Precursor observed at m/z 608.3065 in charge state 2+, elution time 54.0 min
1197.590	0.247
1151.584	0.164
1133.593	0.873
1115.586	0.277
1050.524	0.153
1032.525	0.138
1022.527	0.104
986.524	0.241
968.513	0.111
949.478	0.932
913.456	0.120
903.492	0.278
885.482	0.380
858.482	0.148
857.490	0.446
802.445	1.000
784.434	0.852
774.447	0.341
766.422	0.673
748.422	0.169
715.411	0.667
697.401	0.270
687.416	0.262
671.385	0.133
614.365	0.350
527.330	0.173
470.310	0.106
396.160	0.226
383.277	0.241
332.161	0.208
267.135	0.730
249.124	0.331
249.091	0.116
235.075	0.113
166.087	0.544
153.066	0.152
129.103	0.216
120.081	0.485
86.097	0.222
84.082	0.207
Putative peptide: RLLSGSTSM(+15.99)TF - very high
Share of listed intensity explained: 67%
Bond coverage: 8 of 10
Organism: Homo sapiens
Order not shown by the fragments: R1-L3
Marked peaks:
86.097: immonium L/I
120.081: immonium F
166.087: y1
235.075: internal-SM(+15.99)
249.091: internal-M(+15.99)T
249.124: y2-H2O
267.135: y2
383.277: b3
396.160: y3-H2O
470.310: b4
527.330: b5
614.365: b6
687.416: a7
697.401: b7-H2O
715.411: b7
774.447: a8
784.434: b8-H2O
802.445: b8
885.482: b9-CH4SO
949.478: b9
986.524: b10-CH4SO
1022.527: a10
1032.525: b10-H2O
1050.524: b10

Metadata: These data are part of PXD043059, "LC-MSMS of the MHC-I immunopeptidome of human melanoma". This sample is of Homo sapiens origin. Conditions of this sample: extract: MHC class I immunoprecipitated peptides. Digestion: none; peptides measured without protease treatment. The peptides were measured on orbitrap.